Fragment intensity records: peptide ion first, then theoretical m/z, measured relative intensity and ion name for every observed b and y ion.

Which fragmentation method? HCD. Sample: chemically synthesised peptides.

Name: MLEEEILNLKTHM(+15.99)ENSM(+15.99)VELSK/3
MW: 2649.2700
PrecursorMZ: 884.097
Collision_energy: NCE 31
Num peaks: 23
147.113 27 y1
234.145 51 y2
245.132 100 b2
347.229 29 y3
374.174 49 b3
476.271 26 y4
503.217 21 b4
575.340 11 y5
632.260 28 b5
719.321 9 y12^2
745.344 11 b6
783.369 16 y13^2
839.911 18 y14^2
896.932 22 y15^2
923.450 12 y8
953.474 47 y16^2
1010.016 26 y17^2
1052.493 17 y9
1074.537 10 y18^2
1139.059 32 y19^2
1203.580 36 y20^2
1336.587 13 y11
1437.635 11 y12

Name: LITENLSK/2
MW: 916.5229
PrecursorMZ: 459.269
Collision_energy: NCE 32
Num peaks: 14
147.113 4 y1
227.175 17 b2
234.145 15 y2
328.223 1 b3
346.185 1 y6^2
347.229 8 y3
402.727 1 y7^2
461.272 16 y4
571.309 1 b5
590.314 8 y5
684.393 1 b6
691.362 100 y6
771.425 1 b7
804.446 12 y7

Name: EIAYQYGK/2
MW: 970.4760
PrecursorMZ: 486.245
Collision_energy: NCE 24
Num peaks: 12
147.113 9 y1
204.134 17 y2
243.134 18 b2
314.171 4 b3
329.663 9 y5^2
365.182 25 y6^2
367.198 39 y3
421.724 3 y7^2
495.256 56 y4
658.320 53 y5
729.357 100 y6
842.441 2 y7

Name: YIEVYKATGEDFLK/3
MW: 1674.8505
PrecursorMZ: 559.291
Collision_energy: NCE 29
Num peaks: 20
147.113 10 y1
204.136 1 y3^2
260.197 5 y2
277.155 15 b2
406.197 6 b3
407.265 7 y3
504.772 10 y9^2
505.266 5 b4
522.292 4 y4
577.790 1 b10^2
586.303 25 y10^2
635.838 15 y11^2
651.335 2 y5
700.359 100 y12^2
708.356 9 y6
756.901 23 y13^2
809.404 18 y7
880.441 38 y8
1008.536 13 y9
1171.599 9 y10

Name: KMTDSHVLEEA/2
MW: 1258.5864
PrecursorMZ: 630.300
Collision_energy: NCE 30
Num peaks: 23
219.098 25 y2
260.143 15 b2
348.140 20 y3
350.658 74 b6^2
361.190 4 b3
400.192 85 b7^2
456.734 50 b8^2
461.224 11 y4
476.217 16 b4
521.255 100 b9^2
560.293 3 y5
563.249 6 b5
585.777 67 b10^2
697.352 4 y6
700.308 42 b6
784.384 12 y7
799.377 44 b7
899.411 2 y8
912.461 28 b8
1000.458 13 y9
1041.503 16 b9
1131.499 6 y10
1170.546 1 b10

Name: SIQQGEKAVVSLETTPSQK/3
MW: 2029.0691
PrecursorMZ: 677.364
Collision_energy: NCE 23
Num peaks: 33
147.113 13 y1
201.123 18 b2
275.171 4 y2
329.182 8 b3
362.203 5 y3
395.701 6 y7^2
421.722 26 b8^2
452.243 13 y8^2
459.256 67 y4
471.256 30 b9^2
495.759 13 y9^2
514.262 5 b5
520.790 19 b10^2
545.293 17 y10^2
560.304 32 y5
564.306 47 b11^2
620.848 7 b12^2
643.305 12 b6
661.352 80 y6
685.370 36 b13^2
735.894 8 b14^2
787.425 15 y15^2
790.394 100 y7
842.437 26 b8
851.455 17 y16^2
903.478 25 y8
915.484 20 y17^2
941.505 49 b9
942.489 18 b18^2
990.510 51 y9
1040.573 29 b10
1089.579 23 y10
1127.605 13 b11

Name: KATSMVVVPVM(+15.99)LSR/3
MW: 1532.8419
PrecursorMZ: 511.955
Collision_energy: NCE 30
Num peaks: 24
175.119 5 y1
200.139 1 b2
261.639 1 y4^2
262.151 4 y2
301.187 1 b3
309.668 3 b6^2
311.173 1 y5^2
359.202 4 b7^2
359.699 62 y6^2
375.235 5 y3
388.219 1 b4
408.736 1 b8^2
409.234 7 y7^2
457.262 1 b9^2
519.260 12 b5
522.270 16 y4
617.338 1 y11^2
618.328 48 b6
621.339 10 y5
717.396 58 b7
718.392 100 y6
816.465 12 b8
817.460 11 y7
916.528 2 y8

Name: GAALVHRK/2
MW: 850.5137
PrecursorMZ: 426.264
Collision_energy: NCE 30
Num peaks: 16
129.066 30 b2
147.113 13 y1
200.103 70 b3
270.174 12 y4^2
303.214 13 y2
313.187 26 b4
326.716 31 y5^2
353.211 2 b7^2
362.235 50 y6^2
397.753 11 y7^2
412.255 7 b5
440.273 78 y3
539.341 100 y4
549.314 7 b6
652.425 41 y5
723.462 33 y6